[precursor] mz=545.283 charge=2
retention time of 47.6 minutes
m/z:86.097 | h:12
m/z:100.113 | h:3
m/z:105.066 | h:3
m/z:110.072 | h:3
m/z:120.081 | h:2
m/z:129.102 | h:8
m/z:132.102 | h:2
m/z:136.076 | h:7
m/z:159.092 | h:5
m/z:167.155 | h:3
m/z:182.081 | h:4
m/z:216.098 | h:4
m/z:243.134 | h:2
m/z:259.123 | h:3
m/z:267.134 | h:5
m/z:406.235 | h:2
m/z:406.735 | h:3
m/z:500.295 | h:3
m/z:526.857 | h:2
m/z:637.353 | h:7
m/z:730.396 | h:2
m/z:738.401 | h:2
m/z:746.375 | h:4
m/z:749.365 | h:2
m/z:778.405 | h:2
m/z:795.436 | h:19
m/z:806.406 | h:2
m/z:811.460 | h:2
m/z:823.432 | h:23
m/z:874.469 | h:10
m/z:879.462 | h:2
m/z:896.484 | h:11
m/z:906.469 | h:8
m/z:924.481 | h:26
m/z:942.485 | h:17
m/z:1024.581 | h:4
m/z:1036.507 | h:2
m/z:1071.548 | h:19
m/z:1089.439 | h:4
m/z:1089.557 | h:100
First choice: SQKRHWTF
Match probability: 99%
Modifications: none
Molecular formula: C50H72N16O12
Calculated monoisotopic mass: 1088.5516 Da
Bond coverage: 6 of 7
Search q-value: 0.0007
From protein: Cyclin-H (CCNH, P51946)
Residues: 6-13
Species: Homo sapiens
Precursor neutral mass: 1088.551 Da
Residues whose order the peaks leave open: S1-Q2
What each peak is: imm. H = 110.07, imm. F = 120.08, imm. W = 159.09, b2 = 216.10, y2 = 267.13, b4 = 500.30, b5 = 637.35, y5 = 746.38, a6 = 795.44, b6-NH3 = 806.41, b6 = 823.43, y6 = 874.47, a7 = 896.48, b7-H2O = 906.47, b7 = 924.48, prec = 1089.56

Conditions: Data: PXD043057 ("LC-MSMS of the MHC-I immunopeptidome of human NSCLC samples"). The biological source of the sample is Homo sapiens. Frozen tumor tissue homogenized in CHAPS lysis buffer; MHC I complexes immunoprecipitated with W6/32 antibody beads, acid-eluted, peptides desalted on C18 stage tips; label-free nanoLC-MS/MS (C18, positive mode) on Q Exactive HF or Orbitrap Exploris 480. Recorded for this sample: material: lung tumor tissue; clinical group: non-small cell lung carcinoma; extract: MHC class I immunoprecipitation (W6/32), eluted peptides. The analysis was done without digesting the sample with a protease.